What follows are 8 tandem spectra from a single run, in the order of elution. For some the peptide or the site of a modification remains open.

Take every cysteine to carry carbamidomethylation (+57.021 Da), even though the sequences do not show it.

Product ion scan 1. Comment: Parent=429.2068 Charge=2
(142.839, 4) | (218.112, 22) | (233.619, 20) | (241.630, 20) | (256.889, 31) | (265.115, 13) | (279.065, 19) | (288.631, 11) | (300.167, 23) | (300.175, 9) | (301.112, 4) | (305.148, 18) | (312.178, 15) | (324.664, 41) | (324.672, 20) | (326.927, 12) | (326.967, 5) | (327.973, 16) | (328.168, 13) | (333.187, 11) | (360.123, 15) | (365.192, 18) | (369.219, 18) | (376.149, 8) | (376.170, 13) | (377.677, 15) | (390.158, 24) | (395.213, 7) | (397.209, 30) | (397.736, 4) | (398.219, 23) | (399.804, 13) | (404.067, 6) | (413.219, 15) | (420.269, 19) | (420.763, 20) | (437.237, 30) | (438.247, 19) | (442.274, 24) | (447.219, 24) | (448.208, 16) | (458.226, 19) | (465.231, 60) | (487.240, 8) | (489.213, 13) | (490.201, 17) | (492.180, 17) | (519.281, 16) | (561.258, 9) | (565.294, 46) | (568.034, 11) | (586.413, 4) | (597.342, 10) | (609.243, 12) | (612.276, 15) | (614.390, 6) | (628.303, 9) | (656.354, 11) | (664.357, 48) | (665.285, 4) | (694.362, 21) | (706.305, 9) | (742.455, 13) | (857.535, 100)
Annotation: no ion series assigned
Leading candidate: not identified

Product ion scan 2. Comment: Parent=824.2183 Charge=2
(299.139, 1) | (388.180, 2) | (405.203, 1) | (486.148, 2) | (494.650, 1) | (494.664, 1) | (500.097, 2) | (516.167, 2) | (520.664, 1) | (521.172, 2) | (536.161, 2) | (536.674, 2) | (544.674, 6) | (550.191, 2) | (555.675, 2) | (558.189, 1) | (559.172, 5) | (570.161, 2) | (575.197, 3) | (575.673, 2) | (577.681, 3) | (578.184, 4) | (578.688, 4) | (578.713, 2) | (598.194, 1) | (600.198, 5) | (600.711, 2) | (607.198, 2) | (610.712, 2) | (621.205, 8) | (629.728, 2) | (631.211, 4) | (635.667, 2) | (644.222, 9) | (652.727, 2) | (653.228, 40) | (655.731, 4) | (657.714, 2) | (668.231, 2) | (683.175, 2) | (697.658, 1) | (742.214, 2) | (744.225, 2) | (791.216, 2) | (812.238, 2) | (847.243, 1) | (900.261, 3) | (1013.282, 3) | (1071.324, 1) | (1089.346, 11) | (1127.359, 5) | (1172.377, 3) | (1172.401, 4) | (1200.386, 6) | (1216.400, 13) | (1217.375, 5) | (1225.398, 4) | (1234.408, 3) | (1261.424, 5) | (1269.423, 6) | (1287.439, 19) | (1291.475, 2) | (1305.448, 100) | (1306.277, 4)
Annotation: no ion series assigned
Leading candidate: unassigned

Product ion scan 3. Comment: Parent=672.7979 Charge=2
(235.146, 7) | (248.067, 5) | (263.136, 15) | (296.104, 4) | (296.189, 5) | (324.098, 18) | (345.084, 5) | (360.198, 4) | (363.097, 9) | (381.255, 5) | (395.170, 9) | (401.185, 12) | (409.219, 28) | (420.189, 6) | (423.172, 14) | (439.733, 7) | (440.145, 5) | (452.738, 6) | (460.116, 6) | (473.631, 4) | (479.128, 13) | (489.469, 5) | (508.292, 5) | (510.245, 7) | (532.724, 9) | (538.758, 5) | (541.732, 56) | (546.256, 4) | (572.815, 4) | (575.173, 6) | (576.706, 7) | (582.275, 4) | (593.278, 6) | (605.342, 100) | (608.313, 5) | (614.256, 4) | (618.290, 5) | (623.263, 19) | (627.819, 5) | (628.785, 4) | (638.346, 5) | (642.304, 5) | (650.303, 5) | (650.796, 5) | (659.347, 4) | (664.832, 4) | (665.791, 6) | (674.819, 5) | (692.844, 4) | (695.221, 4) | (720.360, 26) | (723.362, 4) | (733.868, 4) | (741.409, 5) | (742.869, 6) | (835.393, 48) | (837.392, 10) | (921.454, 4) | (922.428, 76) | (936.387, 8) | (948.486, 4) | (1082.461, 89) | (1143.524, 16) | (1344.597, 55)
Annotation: no ion series assigned
Leading candidate: no confident match

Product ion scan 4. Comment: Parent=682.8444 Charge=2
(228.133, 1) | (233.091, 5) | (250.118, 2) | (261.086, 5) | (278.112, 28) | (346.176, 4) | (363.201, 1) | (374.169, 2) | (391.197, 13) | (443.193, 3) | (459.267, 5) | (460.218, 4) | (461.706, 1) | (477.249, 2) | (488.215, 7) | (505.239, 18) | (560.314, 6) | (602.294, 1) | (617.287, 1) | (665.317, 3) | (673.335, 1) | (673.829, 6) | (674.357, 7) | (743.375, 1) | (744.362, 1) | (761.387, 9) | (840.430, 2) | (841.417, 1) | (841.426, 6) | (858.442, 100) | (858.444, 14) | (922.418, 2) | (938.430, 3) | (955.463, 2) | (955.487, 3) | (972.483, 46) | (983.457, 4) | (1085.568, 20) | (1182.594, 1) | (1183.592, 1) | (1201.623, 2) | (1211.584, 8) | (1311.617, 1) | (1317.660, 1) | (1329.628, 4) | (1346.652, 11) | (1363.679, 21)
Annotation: no ion series assigned
Leading candidate: none found
Some peaks fit a peptide that may have been co-isolated: YNINPSNTGNLR [z=2] - b2 278.11, b3 391.20, y4 459.27, b4 505.24, y5 560.31, b5 602.29, y6 674.36, y7 761.39, y8 858.44, y9 972.48, y10 1085.57

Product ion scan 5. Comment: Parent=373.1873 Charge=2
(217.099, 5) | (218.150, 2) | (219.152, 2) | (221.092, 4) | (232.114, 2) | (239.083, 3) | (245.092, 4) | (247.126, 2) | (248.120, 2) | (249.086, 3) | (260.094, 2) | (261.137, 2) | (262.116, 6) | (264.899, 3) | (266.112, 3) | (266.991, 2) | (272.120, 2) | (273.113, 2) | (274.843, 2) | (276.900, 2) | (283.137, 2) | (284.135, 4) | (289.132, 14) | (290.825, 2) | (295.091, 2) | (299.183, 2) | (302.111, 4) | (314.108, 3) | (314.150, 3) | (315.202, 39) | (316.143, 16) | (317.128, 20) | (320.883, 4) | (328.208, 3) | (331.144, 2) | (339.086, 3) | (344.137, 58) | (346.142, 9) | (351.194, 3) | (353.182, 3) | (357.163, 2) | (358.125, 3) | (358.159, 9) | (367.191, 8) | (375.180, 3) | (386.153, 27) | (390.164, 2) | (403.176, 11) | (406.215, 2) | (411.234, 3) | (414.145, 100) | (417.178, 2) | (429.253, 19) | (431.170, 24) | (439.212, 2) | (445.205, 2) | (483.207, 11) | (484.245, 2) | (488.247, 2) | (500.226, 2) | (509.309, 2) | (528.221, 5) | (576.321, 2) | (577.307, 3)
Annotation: no ion series assigned
Leading candidate: no reliable match

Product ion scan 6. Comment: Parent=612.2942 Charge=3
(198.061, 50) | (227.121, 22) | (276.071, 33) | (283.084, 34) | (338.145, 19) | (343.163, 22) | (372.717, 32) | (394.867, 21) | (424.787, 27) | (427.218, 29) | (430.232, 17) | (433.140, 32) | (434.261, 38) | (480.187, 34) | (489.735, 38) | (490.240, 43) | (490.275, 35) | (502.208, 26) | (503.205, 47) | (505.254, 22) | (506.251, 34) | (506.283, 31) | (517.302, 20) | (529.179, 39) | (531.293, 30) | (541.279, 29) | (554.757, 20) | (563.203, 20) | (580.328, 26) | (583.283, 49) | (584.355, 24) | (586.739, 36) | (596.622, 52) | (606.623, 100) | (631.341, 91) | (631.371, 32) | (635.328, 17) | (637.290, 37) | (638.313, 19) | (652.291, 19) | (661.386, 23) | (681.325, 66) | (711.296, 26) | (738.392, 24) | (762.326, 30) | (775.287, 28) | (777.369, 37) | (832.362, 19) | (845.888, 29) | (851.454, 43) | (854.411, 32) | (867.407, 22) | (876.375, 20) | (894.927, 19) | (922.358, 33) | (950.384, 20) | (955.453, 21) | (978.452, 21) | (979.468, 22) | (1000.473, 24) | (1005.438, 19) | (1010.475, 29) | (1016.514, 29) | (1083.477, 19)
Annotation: no ion series assigned
Leading candidate: no peptide assigned

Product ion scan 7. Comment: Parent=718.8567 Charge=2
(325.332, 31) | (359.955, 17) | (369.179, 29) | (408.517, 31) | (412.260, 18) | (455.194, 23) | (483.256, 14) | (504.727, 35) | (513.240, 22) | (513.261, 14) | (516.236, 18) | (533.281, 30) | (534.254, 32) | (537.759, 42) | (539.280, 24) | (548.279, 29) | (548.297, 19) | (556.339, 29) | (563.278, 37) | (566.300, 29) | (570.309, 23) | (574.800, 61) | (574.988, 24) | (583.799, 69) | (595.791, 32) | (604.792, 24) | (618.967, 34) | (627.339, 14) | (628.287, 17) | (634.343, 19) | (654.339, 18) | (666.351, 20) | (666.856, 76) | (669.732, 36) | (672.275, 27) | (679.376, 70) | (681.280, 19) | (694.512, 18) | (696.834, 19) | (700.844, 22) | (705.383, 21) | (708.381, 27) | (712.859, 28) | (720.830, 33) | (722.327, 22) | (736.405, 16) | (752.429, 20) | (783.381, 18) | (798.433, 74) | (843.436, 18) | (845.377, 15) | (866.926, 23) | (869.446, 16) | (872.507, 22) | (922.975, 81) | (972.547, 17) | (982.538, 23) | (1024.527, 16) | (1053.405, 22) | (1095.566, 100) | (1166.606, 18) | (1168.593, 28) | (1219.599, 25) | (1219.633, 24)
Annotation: no ion series assigned
Leading candidate: no peptide assigned

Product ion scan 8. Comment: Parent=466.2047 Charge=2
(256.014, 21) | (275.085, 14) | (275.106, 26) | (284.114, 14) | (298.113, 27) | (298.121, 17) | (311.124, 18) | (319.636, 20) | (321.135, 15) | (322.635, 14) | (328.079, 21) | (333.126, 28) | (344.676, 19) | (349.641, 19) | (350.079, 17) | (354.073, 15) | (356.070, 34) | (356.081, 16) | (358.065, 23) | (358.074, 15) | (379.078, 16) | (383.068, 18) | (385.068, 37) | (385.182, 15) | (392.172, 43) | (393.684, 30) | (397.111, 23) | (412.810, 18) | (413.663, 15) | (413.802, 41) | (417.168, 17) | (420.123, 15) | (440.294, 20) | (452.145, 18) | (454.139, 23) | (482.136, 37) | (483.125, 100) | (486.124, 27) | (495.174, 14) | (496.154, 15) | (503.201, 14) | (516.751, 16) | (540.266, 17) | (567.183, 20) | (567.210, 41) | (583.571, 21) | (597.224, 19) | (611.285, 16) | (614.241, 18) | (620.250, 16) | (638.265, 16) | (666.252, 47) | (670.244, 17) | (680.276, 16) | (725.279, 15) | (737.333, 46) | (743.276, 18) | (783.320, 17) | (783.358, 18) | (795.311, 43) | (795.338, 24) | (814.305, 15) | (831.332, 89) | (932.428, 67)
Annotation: no ion series assigned
Leading candidate: no reliable match

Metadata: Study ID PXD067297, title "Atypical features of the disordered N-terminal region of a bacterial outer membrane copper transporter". Organism: Caulobacter vibrioides NA1000. Conditions of this sample: strain: NA1000; medium: PYE. Proteolysis: trypsin. Instrument for these spectra: timsTOF Pro.